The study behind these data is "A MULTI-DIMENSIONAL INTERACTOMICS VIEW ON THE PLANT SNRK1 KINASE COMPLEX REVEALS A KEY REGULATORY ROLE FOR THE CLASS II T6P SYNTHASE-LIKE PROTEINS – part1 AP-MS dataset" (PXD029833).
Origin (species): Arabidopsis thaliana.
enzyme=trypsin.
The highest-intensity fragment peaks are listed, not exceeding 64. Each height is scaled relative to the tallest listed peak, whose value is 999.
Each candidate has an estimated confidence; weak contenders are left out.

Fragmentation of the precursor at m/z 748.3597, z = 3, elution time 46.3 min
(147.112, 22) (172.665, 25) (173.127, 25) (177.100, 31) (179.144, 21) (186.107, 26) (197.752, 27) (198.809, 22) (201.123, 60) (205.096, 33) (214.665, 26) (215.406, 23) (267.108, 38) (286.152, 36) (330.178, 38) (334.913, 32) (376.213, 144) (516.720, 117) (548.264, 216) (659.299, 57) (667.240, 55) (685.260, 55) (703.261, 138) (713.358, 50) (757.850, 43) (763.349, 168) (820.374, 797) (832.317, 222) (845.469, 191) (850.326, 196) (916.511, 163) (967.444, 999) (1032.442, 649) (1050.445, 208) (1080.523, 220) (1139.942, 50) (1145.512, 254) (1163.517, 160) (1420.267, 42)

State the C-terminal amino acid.
That is lysine (K).

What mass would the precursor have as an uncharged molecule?
That works out to 2242.057 Da: (m/z − 1.00728) × 3.

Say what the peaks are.
  967.444 y9
  820.374 y8
  1032.442 b9-H2O
  1145.512 b10-H2O
  832.317 b7-H2O
  1080.523 y10
  548.264 y5
  1050.445 b9
  850.326 b7
  763.349 y7
  1163.517 b10
  376.213 y3
  703.261 b6
  516.720 b9-H2O²⁺
  201.123 internal-LS
  659.299 y6-NH3
  685.260 b6-H2O
  267.108 b2
  205.096 internal-FG
  177.100 internal-FG-CO
  173.127 internal-LS-CO
  147.112 y1

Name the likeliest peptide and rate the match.
EHSDFSFLSLIFGSQGDTQK (high)

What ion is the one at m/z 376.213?
The ion y3 accounts for m/z 376.213: the last 3 residues (TQK), charge 1+.